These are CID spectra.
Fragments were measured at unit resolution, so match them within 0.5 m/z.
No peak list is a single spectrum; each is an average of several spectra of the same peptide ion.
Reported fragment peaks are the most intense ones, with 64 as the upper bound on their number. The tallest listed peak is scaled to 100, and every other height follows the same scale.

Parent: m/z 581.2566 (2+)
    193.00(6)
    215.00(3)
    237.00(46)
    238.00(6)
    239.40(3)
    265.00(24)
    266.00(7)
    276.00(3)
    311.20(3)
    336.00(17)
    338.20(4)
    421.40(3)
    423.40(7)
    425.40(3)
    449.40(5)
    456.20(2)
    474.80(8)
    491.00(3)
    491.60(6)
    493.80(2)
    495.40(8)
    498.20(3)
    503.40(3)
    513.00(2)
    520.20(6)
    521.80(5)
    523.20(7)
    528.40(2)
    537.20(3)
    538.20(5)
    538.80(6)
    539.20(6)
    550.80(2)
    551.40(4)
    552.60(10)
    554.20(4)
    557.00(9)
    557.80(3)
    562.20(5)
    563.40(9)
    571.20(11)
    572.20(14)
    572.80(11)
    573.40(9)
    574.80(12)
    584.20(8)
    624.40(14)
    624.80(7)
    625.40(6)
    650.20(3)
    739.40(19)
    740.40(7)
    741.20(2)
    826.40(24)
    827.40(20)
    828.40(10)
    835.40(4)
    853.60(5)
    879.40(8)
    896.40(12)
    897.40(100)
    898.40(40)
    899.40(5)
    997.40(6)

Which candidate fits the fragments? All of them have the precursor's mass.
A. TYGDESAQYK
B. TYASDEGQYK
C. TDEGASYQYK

Option B, TYASDEGQYK. The b and y ion matches total 3 for A, 10 for B and 0 for C.

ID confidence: almost certain, 99%
Interpreted peaks:
| m/z | ion |
|---|---|
| 897.40 | y8 |
| 237.00 | a2 |
| 898.40 | y8 isotope |
| 265.00 | b2 |
| 826.40 | y7 |
| 739.40 | y6 |
| 336.00 | b3 |
| 572.20 | precursor-H2O 2+ |
| 624.40 | y5 |
| 495.40 | y4 |
| 879.40 | y8-H2O |
| 423.40 | b4 |
| 740.40 | y6 isotope |
| 520.20 | b5-H2O |
| 997.40 | b9-H2O |
| 538.20 | b5 |
| 835.40 | b8-NH3 |